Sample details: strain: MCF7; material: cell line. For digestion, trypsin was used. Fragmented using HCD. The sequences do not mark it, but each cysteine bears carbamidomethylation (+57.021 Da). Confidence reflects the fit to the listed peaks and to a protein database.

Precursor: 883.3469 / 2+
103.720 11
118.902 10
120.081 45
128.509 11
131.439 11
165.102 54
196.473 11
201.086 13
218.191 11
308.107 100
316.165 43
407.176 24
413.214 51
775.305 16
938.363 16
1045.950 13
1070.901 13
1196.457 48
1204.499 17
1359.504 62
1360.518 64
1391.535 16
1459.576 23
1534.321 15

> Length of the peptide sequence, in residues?
13 residues long.

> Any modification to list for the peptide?
Yes; deamidation on N10.

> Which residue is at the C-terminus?
The residue is lysine (K).

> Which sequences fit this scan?
FCVYEEYCSN[+0.9840]HEK
Confidence: confident

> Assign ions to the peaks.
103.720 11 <n/a>
118.902 10 <n/a>
120.081 45 <imm. F>
128.509 11 <n/a>
131.439 11 <n/a>
165.102 54 <n/a>
196.473 11 <n/a>
201.086 13 <n/a>
218.191 11 <n/a>
308.107 100 <b2>
316.165 43 <n/a>
407.176 24 <b3>
413.214 51 <y3>
775.305 16 <y6>
938.363 16 <y7>
1045.950 13 <n/a>
1070.901 13 <n/a>
1196.457 48 <y9>
1204.499 17 <n/a>
1359.504 62 <y10>
1360.518 64 <y10 isotope>
1391.535 16 <n/a>
1459.576 23 <n/a>
1534.321 15 <n/a>

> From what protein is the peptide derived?
Phosphatidylinositol 3,4,5-trisphosphate-dependent Rac exchanger 1 protein (PREX1, Q8TCU6), residues 142 to 154.

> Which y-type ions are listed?
y3, y6, y7, y9 and y10.

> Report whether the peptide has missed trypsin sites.
Zero missed sites.

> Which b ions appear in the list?
b2 and b3.